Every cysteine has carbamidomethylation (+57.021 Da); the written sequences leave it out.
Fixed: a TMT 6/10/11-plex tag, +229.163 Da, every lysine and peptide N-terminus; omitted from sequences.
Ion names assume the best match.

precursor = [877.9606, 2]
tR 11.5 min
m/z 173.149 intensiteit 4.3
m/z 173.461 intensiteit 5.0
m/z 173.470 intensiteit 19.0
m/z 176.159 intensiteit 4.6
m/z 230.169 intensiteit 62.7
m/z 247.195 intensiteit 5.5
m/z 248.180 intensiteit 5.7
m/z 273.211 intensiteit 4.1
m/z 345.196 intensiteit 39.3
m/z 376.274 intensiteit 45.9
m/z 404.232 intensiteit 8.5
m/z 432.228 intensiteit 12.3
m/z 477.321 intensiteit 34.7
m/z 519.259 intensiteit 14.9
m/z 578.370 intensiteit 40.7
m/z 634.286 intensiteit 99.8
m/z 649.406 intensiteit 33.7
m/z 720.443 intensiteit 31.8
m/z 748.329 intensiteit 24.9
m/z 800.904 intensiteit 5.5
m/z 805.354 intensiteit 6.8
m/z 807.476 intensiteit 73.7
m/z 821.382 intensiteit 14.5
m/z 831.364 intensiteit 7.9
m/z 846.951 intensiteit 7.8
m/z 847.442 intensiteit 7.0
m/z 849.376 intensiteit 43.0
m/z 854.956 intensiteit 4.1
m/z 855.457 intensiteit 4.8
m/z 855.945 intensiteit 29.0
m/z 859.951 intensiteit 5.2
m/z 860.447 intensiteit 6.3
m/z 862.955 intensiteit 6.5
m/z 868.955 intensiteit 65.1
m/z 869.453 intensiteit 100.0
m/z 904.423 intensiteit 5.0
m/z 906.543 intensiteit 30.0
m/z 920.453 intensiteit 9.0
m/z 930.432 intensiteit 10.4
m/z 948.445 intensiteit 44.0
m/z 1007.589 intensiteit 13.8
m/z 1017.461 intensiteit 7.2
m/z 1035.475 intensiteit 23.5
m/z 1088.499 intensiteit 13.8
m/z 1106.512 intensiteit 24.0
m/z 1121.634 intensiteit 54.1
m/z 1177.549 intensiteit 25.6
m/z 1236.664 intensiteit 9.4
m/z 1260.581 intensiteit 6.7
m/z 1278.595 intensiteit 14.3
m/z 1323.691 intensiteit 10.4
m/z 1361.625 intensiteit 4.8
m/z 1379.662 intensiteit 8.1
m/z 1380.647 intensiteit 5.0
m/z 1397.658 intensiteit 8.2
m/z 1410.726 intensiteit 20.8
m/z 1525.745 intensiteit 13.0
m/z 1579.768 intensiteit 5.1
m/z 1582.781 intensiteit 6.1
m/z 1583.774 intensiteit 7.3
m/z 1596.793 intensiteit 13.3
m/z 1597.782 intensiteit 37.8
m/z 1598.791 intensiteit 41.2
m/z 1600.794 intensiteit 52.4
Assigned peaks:
376.274	y1
477.321	y2
578.370	y3
649.406	y4
720.443	y5
807.476	y6
906.543	y7
1007.589	y8
1121.634	y9
1236.664	y10
1323.691	y11
1410.726	y12
345.196	b1
432.228	b2
519.259	b3
634.286	b4
748.329	b5
849.376	b6
948.445	b7
1035.475	b8
1106.512	b9
1177.549	b10
1278.595	b11
831.364	b6-H2O
930.432	b7-H2O
1017.461	b8-H2O
1088.499	b9-H2O
1260.581	b11-H2O
1361.625	b12-H2O
404.232	a2
821.382	a6
920.453	a7
868.955	precursor-H2O²⁺
869.453	precursor-NH3²⁺
230.169	tag ion
Candidate peptides:
1) DSSDNTVSAATTK 0.99
Modifications: only the fixed ones
Molecular formula: C66[13C]8H125N17[15N]2O29
Precursor error: -1.9 ppm
Cleavages seen: 12 of 12
Protein match: GYF domain-containing protein (CTHT_0064880, G0SG34)
Residues: 367-379
Neutral mass: 1753.907 Da
Order not shown by the fragments: none

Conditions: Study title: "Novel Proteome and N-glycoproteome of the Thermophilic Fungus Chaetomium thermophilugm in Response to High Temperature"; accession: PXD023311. The sample was taken from Thermochaetoides thermophila. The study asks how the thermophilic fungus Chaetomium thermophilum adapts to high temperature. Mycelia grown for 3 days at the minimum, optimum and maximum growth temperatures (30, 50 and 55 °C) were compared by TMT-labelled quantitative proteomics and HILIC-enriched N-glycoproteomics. Sample details: strain: CGMCC 3.17990; material: mycelium; medium: CCM medium; time: 3 days growth; temperature: 30, 50 and 55 °C mixed in one TMT set; fraction: 7. The peptides result from digestion with trypsin. Spectra were recorded on Q Exactive Plus using HCD fragmentation.